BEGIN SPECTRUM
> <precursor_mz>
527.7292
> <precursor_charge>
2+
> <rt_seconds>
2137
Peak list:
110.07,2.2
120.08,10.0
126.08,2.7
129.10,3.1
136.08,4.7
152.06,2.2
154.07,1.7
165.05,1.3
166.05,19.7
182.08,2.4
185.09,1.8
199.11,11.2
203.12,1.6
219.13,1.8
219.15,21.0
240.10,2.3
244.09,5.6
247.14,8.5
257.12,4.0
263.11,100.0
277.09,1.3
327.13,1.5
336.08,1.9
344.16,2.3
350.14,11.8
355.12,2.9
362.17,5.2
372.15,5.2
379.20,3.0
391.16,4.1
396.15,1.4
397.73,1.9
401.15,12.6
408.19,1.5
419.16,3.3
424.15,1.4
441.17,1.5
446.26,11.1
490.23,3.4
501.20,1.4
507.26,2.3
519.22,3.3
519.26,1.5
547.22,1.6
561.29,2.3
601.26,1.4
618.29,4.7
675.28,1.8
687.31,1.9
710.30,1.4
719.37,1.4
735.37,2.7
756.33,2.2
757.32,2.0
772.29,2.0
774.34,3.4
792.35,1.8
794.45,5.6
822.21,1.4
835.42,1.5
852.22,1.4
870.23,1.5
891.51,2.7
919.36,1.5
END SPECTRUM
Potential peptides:
* VFDQQSSPM[Oxidation]	99%
Elemental formula: C44H67N11O17S
Matched intensity: 70%
Cleavages seen: 7 of 8
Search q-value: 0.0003
Protein's organism: Homo sapiens
Order not fixed by the main ion series: V1-F2
Identified fragments:
166.05 y1
263.11 y2
350.14 y3
247.14 b2
362.17 b3
490.23 b4
618.29 b5
792.35 b7
199.11 y2-CH4SO
419.16 y4-H2O
547.22 y5-H2O
675.28 y6-H2O
344.16 b3-H2O
601.26 b5-NH3
687.31 b6-H2O
774.34 b7-H2O
219.15 a2
519.22 precursor-NH3 2+
185.09 internal-SP
244.09 internal-DQ
257.12 internal-QQ
372.15 internal-DQQ
391.16 internal-FDQ
120.08 Imm-F

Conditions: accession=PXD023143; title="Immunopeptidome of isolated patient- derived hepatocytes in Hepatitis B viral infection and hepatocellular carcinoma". Sample source (organism): Homo sapiens. Conditions of this sample: extract: HLA-I bound peptides (immunoprecipitation). Was there a digestion step? No, the peptides were measured without protease treatment. Spectra were recorded on Orbitrap Fusion Lumos using HCD fragmentation.